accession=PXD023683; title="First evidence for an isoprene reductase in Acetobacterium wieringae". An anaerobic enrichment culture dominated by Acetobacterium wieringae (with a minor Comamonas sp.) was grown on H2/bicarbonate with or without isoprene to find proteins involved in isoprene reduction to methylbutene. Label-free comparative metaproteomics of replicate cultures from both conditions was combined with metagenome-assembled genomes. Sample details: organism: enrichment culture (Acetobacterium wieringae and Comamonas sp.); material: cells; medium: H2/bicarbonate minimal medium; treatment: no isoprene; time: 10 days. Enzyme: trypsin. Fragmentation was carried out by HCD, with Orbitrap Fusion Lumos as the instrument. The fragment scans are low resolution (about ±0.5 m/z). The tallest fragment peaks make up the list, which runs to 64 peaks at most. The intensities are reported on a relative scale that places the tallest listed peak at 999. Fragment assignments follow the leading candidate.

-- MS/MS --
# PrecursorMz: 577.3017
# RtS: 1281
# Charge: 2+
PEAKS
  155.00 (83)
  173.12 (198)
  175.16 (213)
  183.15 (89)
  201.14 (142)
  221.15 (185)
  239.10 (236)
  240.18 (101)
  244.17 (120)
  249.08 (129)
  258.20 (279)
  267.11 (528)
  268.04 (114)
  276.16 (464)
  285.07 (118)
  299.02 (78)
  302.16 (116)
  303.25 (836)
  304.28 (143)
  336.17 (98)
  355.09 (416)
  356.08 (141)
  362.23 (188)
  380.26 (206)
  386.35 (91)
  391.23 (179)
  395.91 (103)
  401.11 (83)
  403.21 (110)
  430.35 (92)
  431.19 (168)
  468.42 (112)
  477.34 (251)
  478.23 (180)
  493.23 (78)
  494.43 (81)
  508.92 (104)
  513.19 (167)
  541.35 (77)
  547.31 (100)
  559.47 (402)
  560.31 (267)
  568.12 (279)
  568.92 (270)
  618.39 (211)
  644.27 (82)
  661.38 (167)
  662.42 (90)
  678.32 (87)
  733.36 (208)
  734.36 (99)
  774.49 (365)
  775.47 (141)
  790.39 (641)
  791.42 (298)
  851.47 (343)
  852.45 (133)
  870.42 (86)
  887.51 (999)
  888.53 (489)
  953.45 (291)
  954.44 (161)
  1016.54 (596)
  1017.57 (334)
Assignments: 175.16 y1 | 303.25 y2 | 547.31 y4 | 661.38 y5 | 774.49 y6 | 887.51 y7 | 1016.54 y8 | 508.92 y8^2 | 267.11 b2 | 380.26 b3 | 493.23 b4 | 851.47 b7 | 249.08 b2-H2O | 362.23 b3-H2O | 239.10 a2 | 662.42 y5+i | 775.47 y6+i | 852.45 b7+i | 888.53 y7+i | 1017.57 y8+i
Possible identities: {"HEILNEDKR": "99%"}
Modifications: none; Theoretical neutral mass: 1152.5887 Da; Precursor mass error: +0.1 ppm; Observed mass: 1152.589 Da